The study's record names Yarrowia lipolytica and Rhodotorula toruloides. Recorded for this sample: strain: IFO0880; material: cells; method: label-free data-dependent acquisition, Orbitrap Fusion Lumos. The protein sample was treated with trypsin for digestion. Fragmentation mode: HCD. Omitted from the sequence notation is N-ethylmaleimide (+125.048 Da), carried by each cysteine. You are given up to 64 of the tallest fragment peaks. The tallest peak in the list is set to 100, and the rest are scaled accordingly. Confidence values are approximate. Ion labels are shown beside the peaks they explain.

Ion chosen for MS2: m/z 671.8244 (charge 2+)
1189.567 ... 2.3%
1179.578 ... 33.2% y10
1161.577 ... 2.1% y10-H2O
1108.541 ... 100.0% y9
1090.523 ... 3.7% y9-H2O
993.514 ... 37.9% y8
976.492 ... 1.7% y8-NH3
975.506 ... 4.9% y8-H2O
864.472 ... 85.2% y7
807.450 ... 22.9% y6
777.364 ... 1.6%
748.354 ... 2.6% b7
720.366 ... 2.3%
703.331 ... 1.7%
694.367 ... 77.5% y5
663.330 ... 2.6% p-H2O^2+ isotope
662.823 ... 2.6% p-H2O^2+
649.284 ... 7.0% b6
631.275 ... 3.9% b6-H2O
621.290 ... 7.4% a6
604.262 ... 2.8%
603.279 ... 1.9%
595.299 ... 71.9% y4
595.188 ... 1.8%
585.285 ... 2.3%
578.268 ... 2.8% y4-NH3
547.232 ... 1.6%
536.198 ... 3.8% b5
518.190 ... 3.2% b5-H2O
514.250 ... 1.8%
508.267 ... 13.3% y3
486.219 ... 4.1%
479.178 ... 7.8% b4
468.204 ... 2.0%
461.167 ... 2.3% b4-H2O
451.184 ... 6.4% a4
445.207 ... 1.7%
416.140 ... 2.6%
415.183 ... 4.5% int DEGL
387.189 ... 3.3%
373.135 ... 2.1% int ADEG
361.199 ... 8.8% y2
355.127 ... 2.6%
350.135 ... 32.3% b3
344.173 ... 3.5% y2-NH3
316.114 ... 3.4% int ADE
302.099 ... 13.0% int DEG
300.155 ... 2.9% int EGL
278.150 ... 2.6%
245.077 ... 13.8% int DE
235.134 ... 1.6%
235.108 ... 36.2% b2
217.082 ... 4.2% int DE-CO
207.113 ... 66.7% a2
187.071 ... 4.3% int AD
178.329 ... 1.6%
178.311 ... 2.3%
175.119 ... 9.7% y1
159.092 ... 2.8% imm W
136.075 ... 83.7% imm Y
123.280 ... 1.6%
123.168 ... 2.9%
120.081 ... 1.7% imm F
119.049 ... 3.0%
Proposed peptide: YADEGLVSFWR (prob. 99%)
Calculated mass: 1341.6354 Da
Precursor mass error: -0.8 ppm
Matched intensity: 94%
Cleavages seen: 10 of 10
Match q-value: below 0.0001
Neutral mass: 1341.634 Da
Specificity: one end was not made by the enzyme
Order not shown by the fragments: none